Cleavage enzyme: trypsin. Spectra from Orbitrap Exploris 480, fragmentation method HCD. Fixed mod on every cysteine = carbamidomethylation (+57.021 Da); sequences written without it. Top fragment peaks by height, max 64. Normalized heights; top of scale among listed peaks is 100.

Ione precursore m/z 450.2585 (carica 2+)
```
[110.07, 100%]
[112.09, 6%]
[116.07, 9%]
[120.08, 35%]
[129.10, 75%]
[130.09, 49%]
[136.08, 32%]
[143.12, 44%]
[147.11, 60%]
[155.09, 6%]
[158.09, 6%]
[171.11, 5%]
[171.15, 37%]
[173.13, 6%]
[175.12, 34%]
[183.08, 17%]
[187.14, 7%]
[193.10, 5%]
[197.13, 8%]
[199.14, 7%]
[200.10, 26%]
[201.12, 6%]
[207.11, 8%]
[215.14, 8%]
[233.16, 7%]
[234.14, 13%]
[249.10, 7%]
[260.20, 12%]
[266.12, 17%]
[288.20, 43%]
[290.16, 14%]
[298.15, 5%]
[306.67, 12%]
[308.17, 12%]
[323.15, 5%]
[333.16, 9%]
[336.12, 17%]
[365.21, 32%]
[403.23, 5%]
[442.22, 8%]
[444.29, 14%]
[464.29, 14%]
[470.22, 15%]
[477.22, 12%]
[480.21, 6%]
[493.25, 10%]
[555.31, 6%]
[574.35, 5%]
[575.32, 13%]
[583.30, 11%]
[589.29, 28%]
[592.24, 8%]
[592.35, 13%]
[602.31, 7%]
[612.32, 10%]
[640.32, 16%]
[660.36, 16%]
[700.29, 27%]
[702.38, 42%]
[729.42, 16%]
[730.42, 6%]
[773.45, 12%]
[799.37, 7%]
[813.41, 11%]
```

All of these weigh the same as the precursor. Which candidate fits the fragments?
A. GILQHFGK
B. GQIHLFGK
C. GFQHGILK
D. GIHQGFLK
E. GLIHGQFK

D, namely GIHQGFLK.

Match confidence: near certain, 99%
Peak assignments: 110.07 immonium H; 129.10 y1-H2O+; 147.11 y1+; 130.09 y1-NH3+; 143.12 a2+; 120.08 immonium F; 365.21 y6++; 640.32 b6+; 470.22 int. HQGF; 290.16 b3-H2O+; 464.29 y4+; 575.32 y5-NH3+; 592.35 y5+; 308.17 b3+; 260.20 y2+; 612.32 a6+; 493.25 b5+; 333.16 int. QGF; 171.11 b2+; 323.15 int. HQG